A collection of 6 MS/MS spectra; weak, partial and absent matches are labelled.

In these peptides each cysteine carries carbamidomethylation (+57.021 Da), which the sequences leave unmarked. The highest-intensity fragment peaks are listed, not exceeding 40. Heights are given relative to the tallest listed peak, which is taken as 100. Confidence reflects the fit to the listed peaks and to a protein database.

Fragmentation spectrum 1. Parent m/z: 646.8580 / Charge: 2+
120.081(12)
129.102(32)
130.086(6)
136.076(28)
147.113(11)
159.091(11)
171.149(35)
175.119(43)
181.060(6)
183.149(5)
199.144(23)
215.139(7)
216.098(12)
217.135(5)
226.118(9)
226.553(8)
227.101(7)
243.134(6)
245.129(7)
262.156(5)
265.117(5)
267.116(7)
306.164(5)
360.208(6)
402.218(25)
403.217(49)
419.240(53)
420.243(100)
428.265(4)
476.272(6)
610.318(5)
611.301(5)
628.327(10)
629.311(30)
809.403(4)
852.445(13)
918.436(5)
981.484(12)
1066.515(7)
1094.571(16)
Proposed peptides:
* VVLEYNVELSK 0.99
Peaks accounted for:
147.113 → y1
476.272 → y4
852.445 → y7
981.484 → y8
1094.571 → y9
199.144 → b2
129.102 → y1-18
130.086 → y1-17
171.149 → a2
136.076 → imm. Y

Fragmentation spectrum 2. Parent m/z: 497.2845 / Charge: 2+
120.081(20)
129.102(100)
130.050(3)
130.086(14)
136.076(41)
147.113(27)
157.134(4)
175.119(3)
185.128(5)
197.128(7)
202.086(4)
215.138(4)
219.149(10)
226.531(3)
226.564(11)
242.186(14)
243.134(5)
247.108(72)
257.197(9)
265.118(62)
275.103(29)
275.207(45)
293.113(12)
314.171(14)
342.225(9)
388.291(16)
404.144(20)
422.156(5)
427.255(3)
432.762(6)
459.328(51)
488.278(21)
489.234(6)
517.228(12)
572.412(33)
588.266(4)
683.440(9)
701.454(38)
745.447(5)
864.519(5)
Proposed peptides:
* EYEIAIKK 0.75
* EYELAIKK 0.25
Leucine and isoleucine cannot be told apart here.
Peaks accounted for for the first candidate:
147.113 → y1
275.207 → y2
388.291 → y3
459.328 → y4
572.412 → y5
701.454 → y6
864.519 → y7
432.762 → y7^2
293.113 → b2
422.156 → b3
129.102 → y1-18
130.086 → y1-17
257.197 → y2-18
683.440 → y6-18
342.225 → y6-18^2
275.103 → b2-18
404.144 → b3-18
517.228 → b4-18
588.266 → b5-18
265.118 → a2
488.278 → precursor-18^2
157.134 → internal-IA-28
185.128 → internal-IA
215.138 → internal-EI-28
242.186 → internal-IK
243.134 → internal-EI
314.171 → internal-EIA
427.255 → internal-EIAI
136.076 → imm. Y

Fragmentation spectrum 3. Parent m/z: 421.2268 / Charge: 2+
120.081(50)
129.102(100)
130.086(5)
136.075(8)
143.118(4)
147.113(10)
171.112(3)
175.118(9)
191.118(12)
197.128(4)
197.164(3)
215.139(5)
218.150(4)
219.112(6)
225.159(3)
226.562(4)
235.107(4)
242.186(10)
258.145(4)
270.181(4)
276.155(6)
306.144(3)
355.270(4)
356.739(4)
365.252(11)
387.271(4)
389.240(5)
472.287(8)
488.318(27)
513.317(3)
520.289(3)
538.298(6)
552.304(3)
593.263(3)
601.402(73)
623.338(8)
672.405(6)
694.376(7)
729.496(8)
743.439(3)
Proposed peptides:
* FAAYLEK 0.99
Peaks accounted for:
147.113 → y1
276.155 → y2
389.240 → y3
552.304 → y4
623.338 → y5
694.376 → y6
219.112 → b2
129.102 → y1-18
130.086 → y1-17
258.145 → y2-18
191.118 → a2
306.144 → internal-AAY
120.081 → imm. F
136.075 → imm. Y
Further peaks fit a co-eluting peptide: LKITLVR (2+), giving y1 175.118, b2 242.186, b3 355.270, y3 387.271, y4 488.318, y5 601.402, y6 729.496

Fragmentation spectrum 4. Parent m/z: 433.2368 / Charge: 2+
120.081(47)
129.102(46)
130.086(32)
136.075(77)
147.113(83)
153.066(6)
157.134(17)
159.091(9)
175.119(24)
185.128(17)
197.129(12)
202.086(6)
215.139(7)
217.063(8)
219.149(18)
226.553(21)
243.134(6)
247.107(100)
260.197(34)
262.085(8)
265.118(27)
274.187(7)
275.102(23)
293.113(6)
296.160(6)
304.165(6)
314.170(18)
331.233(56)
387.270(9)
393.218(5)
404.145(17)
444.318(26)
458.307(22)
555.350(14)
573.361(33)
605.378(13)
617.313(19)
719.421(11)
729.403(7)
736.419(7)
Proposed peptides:
* EYEIAIK 0.75
* EYELAIK 0.25
Leucine and isoleucine cannot be told apart here.
Peaks accounted for for the first candidate:
147.113 → y1
260.197 → y2
331.233 → y3
444.318 → y4
573.361 → y5
736.419 → y6
293.113 → b2
129.102 → y1-18
130.086 → y1-17
555.350 → y5-18
275.102 → b2-18
404.145 → b3-18
265.118 → a2
157.134 → internal-IA-28
185.128 → internal-IA
215.139 → internal-EI-28
243.134 → internal-EI
296.160 → internal-EIA-18
314.170 → internal-EIA
136.075 → imm. Y
Further peaks fit a co-eluting peptide: M(+15.99)NFALVR (2+), giving y1 175.119, b2 262.085, y2 274.187, y3 387.270, y4 458.307, y5 605.378, y6 719.421

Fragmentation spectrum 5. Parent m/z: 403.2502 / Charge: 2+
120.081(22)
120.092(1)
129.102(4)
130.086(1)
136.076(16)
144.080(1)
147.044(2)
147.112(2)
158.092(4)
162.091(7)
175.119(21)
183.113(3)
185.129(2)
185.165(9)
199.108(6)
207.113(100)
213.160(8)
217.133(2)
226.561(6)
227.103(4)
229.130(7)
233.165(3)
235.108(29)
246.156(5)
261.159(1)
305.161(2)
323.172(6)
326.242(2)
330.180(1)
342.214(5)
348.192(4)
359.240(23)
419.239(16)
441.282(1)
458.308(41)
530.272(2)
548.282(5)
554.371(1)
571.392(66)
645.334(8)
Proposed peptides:
* SFLVLAR 0.99
Peaks accounted for:
175.119 → y1
246.156 → y2
359.240 → y3
458.308 → y4
571.392 → y5
235.108 → b2
348.192 → b3
158.092 → y1-17
229.130 → y2-17
342.214 → y3-17
441.282 → y4-17
554.371 → y5-17
330.180 → b3-18
207.113 → a2
185.129 → internal-LA
185.165 → internal-LV-28
213.160 → internal-LV
233.165 → internal-FL-28
261.159 → internal-FL
326.242 → internal-LVL
120.081 → imm. F

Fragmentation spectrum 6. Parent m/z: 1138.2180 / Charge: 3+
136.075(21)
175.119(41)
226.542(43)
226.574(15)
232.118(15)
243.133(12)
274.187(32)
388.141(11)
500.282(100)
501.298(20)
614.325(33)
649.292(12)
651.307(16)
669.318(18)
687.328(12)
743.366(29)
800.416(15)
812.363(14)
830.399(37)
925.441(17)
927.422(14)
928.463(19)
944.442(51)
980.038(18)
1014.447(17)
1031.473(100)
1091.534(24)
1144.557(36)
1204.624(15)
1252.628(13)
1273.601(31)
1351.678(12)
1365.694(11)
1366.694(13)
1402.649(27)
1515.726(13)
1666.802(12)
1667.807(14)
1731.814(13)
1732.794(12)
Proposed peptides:
* NGDTLSVLQYIYSNLSELEELSNSENPEVR 0.99
Peaks accounted for:
175.119 → y1
274.187 → y2
500.282 → y4
614.325 → y5
743.366 → y6
830.399 → y7
944.442 → y8
1031.473 → y9
1144.557 → y10
1273.601 → y11
1402.649 → y12
1515.726 → y13
1731.814 → y15
687.328 → b7
800.416 → b8
1091.534 → b10
1204.624 → b11
927.422 → y8-17
1014.447 → y9-17
669.318 → b7-18
243.133 → internal-EL
136.075 → imm. Y

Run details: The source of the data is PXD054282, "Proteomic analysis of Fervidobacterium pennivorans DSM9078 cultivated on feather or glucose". The material is from Fervidobacterium pennivorans DSM 9078. Proteins were digested with trypsin. These spectra were measured on Orbitrap Exploris 480.